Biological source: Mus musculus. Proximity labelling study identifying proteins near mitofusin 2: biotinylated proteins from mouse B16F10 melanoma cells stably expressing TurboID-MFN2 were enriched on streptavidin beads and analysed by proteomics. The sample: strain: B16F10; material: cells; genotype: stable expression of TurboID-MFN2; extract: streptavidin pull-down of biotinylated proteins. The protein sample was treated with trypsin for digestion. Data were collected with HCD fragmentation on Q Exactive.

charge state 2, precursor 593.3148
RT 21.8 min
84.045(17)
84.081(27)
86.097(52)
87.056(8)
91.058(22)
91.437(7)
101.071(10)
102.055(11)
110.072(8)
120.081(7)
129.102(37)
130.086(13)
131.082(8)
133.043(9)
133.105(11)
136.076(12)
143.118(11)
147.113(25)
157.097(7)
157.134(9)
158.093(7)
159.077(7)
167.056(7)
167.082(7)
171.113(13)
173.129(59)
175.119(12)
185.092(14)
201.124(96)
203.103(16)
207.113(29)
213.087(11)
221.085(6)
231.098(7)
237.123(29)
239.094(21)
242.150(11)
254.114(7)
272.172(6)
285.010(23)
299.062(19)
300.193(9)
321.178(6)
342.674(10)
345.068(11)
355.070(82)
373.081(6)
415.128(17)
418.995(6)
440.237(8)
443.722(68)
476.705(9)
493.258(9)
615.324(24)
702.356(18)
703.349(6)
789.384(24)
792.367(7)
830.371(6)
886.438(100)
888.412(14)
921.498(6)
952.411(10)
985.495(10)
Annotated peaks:
- 175.119: y1 +R
- 615.324: y5
- 702.356: y6 +S
- 789.384: y7 +S
- 886.438: y8 +P
- 443.722: y8(2+)
- 985.495: y9 +V
- 493.258: y9(2+)
- 201.124: b2 +SI
- 300.193: b3 +V
- 158.093: y1-17
- 342.674: y6-18(2+)
- 173.129: a2
- 157.097: internal PS-28
- 167.082: internal PS-18
- 185.092: internal PS
- 84.045: immonium Q-17
- 86.097: immonium L/I
- 101.071: immonium Q
Putative peptide: SIVPSSPQSQR (confidence 99%)
Molecular formula: C49H84N16O18
Calculated mass: 1184.6149 Da
Bonds covered: 6 of 10
Protein match: Stromal interaction molecule 2 (Stim2, P83093)
Species: Mus musculus
Observed mass: 1184.615 Da